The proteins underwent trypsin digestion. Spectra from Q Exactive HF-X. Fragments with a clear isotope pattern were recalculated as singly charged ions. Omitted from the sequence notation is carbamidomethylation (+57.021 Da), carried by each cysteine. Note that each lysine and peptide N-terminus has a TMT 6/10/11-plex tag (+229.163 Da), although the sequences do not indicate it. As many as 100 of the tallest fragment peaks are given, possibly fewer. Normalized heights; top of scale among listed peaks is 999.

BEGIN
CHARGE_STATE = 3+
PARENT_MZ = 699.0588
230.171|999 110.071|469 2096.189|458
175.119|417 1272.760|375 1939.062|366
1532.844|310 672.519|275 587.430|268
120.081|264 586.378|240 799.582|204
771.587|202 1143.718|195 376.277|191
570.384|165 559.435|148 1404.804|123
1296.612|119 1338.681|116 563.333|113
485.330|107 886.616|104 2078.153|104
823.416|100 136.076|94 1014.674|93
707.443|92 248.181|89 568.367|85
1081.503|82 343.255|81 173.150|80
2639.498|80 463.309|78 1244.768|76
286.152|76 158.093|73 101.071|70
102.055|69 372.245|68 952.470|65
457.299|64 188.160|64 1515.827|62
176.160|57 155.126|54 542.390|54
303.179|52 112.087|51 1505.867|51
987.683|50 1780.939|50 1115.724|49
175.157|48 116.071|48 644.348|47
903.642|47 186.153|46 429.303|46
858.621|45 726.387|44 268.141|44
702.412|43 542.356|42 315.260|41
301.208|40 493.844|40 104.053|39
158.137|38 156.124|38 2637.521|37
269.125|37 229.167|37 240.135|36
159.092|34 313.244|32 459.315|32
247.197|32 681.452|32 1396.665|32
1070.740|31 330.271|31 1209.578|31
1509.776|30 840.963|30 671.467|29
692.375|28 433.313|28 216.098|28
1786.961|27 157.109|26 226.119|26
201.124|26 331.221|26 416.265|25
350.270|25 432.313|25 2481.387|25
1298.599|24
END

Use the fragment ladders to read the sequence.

Precursor: m/z 699.0588; charge: 3+; neutral mass: 2094.155 Da.

y series (read from the C-terminus; start 19.018, water plus a proton):
y1 175.119: +156.101 = R
y2 303.179: +128.060 = Q
y3 416.265: +113.086 = L/I
y4 563.333: +147.068 = F
y5 692.375: +129.042 = E
y6 823.416: +131.041 = M
y8 1081.503: +258.087 = possibly E + E
MH+ - last y ion: 1013.66 = a gap (residues unknown)

b ladder, read from the N-terminal end, beginning with a proton (1.007):
b1 587.430: +586.423 = K(+229.16) with the terminal +229.16
b3 799.582: +212.152 = a gap that could be L/I + V
b4 886.616: +87.034 = S
b5 1014.674: +128.058 = Q
b6 1143.718: +129.044 = E
b7 1272.760: +129.042 = E
b9 1532.844: +260.084 = a gap that could be E + M

Putting the steps together: K(212.152 Da)SQEEMEFLQR. This is not a full sequence. Leu and Ile weigh the same, so both are written L.

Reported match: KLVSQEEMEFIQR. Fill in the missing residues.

Gap 212.152 -> LV (212.152)
Calculated mass 2094.155 Da; observed 2094.155 Da.

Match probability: 0.99
Annotated peaks: immonium Q = 101.071 | immonium E = 102.055 | immonium M = 104.053 | immonium R-NH3 = 112.087 | immonium F = 120.081 | y1-H2O = 157.109 | y1-NH3 = 158.093 | y1 = 175.119 | cleaved tag = 230.171 | y2-NH3 = 286.152 | y2 = 303.179 | y3 = 416.265 | a1 = 559.435 | y4 = 563.333 | b1 = 587.430 | a2 = 672.519 | y5 = 692.375 | a3 = 771.587 | b3 = 799.582 | y6 = 823.416 | a4 = 858.621 | b4 = 886.616 | b5 = 1014.674 | y8 = 1081.503 | a6 = 1115.724 | b6 = 1143.718 | a7 = 1244.768 | b7 = 1272.760 | b9-NH3 = 1515.827 | b9 = 1532.844